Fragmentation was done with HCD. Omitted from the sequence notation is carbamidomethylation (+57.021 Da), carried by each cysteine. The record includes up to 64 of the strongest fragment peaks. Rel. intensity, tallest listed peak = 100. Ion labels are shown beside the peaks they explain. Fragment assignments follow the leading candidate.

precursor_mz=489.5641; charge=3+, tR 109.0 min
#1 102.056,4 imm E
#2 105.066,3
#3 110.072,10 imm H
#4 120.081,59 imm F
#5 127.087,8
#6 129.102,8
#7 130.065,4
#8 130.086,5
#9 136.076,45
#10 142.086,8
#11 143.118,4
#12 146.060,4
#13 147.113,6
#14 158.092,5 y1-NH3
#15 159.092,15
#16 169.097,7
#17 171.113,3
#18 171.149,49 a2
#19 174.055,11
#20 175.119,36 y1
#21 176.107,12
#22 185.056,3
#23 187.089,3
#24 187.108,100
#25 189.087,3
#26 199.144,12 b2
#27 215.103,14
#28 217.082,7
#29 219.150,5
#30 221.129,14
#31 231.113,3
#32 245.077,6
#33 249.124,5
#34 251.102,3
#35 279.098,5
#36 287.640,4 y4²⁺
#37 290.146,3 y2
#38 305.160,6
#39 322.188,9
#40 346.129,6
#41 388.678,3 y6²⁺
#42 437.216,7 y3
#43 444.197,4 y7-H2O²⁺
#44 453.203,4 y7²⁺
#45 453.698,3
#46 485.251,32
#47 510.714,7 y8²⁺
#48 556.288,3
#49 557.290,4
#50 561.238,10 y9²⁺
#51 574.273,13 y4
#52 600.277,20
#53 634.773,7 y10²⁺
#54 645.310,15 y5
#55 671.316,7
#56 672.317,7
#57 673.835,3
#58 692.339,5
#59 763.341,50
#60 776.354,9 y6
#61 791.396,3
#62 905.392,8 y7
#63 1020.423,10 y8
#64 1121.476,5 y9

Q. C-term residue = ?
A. Arginine, i.e. R.

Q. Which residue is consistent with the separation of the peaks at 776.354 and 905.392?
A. The gap equals 129.038 and corresponds to glutamate (E), which has a residue mass of 129.043.

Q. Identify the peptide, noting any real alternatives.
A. VVFTDEMAHFDR
Match probability: 0.99

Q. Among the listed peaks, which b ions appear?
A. b2.